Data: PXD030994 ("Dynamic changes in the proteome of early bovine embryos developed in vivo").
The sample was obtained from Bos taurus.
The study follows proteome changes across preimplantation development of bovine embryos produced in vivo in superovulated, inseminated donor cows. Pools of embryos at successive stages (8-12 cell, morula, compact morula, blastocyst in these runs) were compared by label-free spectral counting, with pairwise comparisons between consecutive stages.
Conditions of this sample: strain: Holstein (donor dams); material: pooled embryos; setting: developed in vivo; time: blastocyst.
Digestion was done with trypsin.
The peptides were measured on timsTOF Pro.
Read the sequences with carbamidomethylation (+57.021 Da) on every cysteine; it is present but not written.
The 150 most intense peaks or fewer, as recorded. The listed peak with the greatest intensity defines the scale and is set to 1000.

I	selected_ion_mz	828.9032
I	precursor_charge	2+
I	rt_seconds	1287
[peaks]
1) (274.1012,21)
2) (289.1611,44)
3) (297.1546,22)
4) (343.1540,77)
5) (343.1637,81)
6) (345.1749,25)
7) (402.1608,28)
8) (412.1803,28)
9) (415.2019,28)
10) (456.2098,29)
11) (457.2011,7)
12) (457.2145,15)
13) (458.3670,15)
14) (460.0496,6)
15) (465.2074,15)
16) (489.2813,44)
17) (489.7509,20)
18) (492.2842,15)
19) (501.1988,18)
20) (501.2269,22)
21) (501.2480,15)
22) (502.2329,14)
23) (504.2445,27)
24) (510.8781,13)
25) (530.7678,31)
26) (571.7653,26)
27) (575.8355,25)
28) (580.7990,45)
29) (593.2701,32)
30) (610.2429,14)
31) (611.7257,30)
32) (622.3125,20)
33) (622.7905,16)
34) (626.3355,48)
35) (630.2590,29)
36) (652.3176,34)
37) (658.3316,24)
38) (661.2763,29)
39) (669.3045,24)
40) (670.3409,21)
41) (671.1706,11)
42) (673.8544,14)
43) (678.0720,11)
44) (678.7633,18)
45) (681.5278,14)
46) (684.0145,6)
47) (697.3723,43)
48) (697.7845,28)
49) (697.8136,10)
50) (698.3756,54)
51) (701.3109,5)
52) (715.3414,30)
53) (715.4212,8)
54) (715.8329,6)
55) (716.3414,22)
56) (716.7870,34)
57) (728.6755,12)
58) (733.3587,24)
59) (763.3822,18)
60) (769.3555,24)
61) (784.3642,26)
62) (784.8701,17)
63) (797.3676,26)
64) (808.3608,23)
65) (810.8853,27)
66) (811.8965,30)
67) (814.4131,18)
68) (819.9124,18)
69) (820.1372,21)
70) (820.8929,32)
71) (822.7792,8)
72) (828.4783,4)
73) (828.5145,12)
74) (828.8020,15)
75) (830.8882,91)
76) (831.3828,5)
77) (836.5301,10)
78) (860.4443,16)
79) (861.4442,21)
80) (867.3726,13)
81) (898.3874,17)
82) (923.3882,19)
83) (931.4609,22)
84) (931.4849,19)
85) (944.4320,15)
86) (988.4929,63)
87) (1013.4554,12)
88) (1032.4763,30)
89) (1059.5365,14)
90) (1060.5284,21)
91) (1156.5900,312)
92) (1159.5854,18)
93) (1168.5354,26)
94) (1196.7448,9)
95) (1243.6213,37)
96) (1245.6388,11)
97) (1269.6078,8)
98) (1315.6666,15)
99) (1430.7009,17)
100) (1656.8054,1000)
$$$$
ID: VQDASPAGAYAHTVNR, 99%
Mods: none
Error: -5.9 ppm
Share of listed intensity explained: 55%
Backbone bonds with an ion: 13 of 15
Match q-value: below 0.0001
Neutral mass: 1655.792 Da
Order taken from the database: V1-Q2, N15-R16
Matched peaks:
mz,ion
289.1611,y2
489.2813,y4
626.3355,y5
697.3723,y6
860.4443,y7
931.4849,y8
988.4929,y9
1059.5365,y10
1156.5900,y11
1243.6213,y12
622.3125,y12++
715.3414,y14++
343.1637,b3
501.2269,b5
797.3676,b9
1168.5354,b12
1269.6078,b13
1013.4554,b11-H2O
819.9124,precursor-H2O++
1656.8054,precursor
274.1012,internal DAS
297.1546,internal PAGA
402.1608,internal QDAS
502.2329,b5 isotope